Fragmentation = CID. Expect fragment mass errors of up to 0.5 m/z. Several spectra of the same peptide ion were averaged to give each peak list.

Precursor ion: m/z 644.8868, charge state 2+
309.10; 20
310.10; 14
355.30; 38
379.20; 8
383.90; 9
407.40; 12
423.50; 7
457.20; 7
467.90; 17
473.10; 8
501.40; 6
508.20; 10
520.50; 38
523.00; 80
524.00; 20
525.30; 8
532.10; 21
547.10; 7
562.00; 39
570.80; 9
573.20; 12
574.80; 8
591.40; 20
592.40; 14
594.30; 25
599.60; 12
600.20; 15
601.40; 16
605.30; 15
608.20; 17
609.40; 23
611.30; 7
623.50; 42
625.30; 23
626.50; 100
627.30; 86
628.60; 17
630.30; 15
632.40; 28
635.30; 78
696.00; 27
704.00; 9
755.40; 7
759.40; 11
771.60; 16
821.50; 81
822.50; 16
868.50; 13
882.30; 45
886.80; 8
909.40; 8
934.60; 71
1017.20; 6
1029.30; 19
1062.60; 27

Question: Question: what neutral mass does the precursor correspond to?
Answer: Using (m/z − 1.00728) × 2, the mass is 1287.759 Da.

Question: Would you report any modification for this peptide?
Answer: None.

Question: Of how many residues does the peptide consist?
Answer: A total of 10 residues.

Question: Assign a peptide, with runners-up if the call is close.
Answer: LLQLWDIFLK (0.99)

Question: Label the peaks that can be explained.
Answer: 355.30 -> b3+; 407.40 -> y3+; 467.90 -> y7++; 520.50 -> y4+; 532.10 -> y8++; 635.30 -> y5+; 821.50 -> y6+; 822.50 -> y6+ M+1; 882.30 -> b7+; 934.60 -> y7+; 1062.60 -> y8+

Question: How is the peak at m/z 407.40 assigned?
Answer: Ion: y3+. m/z: 407.40. Corresponds to the last 3 residues (FLK), charge 1+.

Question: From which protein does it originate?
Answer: Uncharacterized transcriptional regulatory protein PB1A11.04c (SPAPB1A11.04c, Q9HDX1), residues 123 to 132.

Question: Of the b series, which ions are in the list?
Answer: b3 and b7.